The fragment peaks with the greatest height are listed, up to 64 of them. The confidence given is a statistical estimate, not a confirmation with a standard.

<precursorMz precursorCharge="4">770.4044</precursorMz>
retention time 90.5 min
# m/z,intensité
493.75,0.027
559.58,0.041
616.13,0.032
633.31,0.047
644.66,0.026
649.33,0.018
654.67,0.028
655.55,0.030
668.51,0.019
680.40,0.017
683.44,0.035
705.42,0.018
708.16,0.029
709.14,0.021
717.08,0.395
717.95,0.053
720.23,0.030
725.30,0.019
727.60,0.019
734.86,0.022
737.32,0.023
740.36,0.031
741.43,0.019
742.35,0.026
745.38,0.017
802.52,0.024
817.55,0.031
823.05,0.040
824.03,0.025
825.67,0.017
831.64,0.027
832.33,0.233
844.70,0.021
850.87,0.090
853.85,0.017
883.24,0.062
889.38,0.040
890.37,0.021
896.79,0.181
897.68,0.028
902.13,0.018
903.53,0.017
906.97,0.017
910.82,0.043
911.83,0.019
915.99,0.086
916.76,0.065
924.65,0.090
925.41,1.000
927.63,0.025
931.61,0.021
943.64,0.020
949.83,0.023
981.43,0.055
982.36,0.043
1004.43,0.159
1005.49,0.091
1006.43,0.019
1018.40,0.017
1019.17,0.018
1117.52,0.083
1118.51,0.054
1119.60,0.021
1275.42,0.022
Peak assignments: 633.31 y6; 717.08 y14^2; 742.35 b7; 832.33 y16^2; 889.38 b8; 896.79 y17^2; 915.99 y18-H2O^2 or b26^3; 925.41 y18^2; 981.43 y19^2; 1004.43 b9; 1005.49 b9 M+1; 1117.52 b10; 1118.51 b10 M+1
Best hit: (+42.01)-SVASKNLFDLLGEETPAATTTEKKTAASR (confident)
Mods: acetylation on the N-terminus
Molecular formula: C132H220N36O48
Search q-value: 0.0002
Source protein: Ribosome-associated protein oga1 (oga1, O42914)
Protein's organism: Schizosaccharomyces pombe
Measured neutral mass: 3077.588 Da
Residues whose order the peaks leave open: S1-L7, E14-T15, P16-K23, K24-R29

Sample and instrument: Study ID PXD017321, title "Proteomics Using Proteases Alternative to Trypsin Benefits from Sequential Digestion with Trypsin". The sample under study is from Schizosaccharomyces pombe OY26. Experimental condition: strain: oy26; material: whole cell lysate; extract: in-gel digest with AspN. Proteolytic enzyme: Asp-N. Spectra were acquired by CID fragmentation; the instrument was LTQ Orbitrap Elite. MS2 resolution: low (0.5 m/z tolerance).